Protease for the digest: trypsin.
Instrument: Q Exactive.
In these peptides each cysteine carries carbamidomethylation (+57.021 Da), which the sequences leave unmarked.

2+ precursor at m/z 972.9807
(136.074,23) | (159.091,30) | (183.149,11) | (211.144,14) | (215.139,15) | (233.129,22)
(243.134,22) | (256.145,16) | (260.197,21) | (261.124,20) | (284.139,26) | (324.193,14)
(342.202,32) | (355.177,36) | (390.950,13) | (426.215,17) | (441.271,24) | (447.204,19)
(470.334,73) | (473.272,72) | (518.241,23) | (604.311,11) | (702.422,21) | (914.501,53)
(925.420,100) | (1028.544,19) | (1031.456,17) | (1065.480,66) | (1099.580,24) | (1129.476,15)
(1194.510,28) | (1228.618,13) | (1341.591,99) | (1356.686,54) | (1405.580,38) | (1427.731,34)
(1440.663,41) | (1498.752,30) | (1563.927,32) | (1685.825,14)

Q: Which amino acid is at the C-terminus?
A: That is lysine (K).

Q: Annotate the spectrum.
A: y2 at 260.197, y4 at 470.334, y6 at 702.422, y8 at 914.501, y9 at 1028.544, y10 at 1099.580, y11 at 1228.618, y13 at 1356.686, y14 at 1427.731, y15 at 1498.752, b2 at 261.124, b3 at 447.204, b4 at 518.241, b10 at 1031.456, a2 at 233.129, internal PWA at 355.177, internal PWAA at 426.215, immonium Y at 136.074, immonium W at 159.091

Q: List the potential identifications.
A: {"YPWAAGAEANPDMTPIIK": "99%"}